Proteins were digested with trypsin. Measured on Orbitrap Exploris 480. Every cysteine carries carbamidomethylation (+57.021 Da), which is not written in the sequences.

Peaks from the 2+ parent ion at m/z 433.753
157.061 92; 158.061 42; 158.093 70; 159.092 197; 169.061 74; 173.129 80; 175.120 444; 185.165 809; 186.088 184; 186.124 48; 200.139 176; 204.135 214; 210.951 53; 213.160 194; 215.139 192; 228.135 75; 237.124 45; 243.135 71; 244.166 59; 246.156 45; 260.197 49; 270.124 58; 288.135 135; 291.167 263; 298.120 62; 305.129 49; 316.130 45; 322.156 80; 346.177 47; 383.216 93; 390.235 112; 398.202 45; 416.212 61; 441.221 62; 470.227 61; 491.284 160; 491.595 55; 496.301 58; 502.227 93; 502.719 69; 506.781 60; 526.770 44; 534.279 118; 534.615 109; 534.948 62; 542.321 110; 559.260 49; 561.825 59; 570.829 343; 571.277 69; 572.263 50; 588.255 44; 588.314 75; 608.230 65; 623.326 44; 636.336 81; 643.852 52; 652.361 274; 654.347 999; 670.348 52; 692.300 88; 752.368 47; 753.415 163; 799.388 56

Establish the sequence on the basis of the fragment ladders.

The precursor ion (m/z 433.753, charge 2+) has a neutral mass of 865.491 Da.

y ions read from the C-terminal end; the starting point is water plus a proton (19.018):
y2 204.135: +185.117 = a gap that may be G + K (this step gives no order)
y3 291.167: +87.032 = S
y4 390.235: +99.068 = V
y5 491.284: +101.049 = T
y6 654.347: +163.063 = Y
y7 753.415: +99.068 = V
Between the last y ion and the whole peptide (MH+): 113.08 = L/I

Putting the steps together: LVYTVS[gap 185.117]. This is not a full sequence. Leu and Ile weigh the same, so both are written L.

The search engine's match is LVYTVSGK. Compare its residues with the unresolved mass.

185.117: GK, 185.116 by calculation
The peptide's calculated mass is 865.491 Da.

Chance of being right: 0.99
Identified fragments:
a2	185.165
y2-18	186.124
y2	204.135
b2	213.160
y3	291.167
y4	390.235
y5	491.284
y6-18	636.336
y6	654.347
y7	753.415